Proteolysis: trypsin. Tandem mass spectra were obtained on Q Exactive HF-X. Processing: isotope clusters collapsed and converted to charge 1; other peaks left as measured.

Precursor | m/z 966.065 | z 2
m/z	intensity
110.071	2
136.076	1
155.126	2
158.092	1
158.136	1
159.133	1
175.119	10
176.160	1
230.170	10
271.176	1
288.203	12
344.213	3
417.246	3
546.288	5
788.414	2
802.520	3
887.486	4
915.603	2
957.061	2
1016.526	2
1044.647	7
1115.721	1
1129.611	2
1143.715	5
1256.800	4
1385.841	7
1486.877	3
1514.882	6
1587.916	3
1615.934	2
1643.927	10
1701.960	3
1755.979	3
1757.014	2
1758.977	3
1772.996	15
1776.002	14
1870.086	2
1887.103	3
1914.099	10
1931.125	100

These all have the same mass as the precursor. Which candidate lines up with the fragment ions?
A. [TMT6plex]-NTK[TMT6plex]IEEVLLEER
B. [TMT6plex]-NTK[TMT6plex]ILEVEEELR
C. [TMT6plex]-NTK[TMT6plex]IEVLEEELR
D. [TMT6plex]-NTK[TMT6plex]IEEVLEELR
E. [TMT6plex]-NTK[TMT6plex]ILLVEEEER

Candidate C.

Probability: 0.99
Assigned peaks: y1 175.12, y2 288.20, y3 417.25, y4 546.29, y6 788.41, y7 887.49, y8 1016.53, y9 1129.61, y10 1486.88, y11 1587.92, b1 344.21, b3 802.52, b4 915.60, b5 1044.65, b6 1143.72, b7 1256.80, b8 1385.84, b9 1514.88, b10 1643.93, b11 1757.01, y1-NH3 158.09, y2-NH3 271.18, a6 1115.72, a10 1615.93, precursor-H2O++ 957.06, precursor 1931.13, cleaved tag 230.17